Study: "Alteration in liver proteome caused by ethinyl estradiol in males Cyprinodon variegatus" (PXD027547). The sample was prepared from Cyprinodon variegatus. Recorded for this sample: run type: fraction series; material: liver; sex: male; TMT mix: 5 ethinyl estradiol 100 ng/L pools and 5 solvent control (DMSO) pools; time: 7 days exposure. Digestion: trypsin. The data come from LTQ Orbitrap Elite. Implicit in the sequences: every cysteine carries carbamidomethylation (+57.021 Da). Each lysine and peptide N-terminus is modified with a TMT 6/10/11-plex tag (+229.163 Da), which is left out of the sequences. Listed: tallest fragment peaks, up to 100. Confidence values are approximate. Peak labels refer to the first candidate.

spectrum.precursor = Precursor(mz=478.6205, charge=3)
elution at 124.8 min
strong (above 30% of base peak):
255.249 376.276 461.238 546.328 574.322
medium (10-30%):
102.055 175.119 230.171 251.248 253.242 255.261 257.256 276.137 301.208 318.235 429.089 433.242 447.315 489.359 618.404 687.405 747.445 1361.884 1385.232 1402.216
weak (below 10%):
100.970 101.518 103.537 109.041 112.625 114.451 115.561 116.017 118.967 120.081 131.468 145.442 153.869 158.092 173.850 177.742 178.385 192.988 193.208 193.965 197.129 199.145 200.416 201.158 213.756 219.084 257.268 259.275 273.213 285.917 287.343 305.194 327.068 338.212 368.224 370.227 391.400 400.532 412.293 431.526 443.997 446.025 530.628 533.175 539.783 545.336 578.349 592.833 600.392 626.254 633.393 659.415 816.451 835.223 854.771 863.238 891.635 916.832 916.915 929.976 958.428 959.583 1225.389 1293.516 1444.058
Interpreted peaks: 102.055 = immonium E, 230.171 = cleaved tag, 273.213 = a1, 301.208 = b1, 376.276 = y1, 433.242 = a2, 461.238 = b2, 489.359 = y2, 546.328 = a3, 574.322 = b3, 600.392 = y3-H2O, 618.404 = y3, 659.415 = a4, 687.405 = b4, 747.445 = y4, 816.451 = b5
Proposed peptide: ACLLEEIK (almost certain)
Theoretical neutral mass: 1432.8365 Da; Share of listed intensity explained: 43%; Bonds covered: 7 of 7; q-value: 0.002; Residues whose order the peaks leave open: none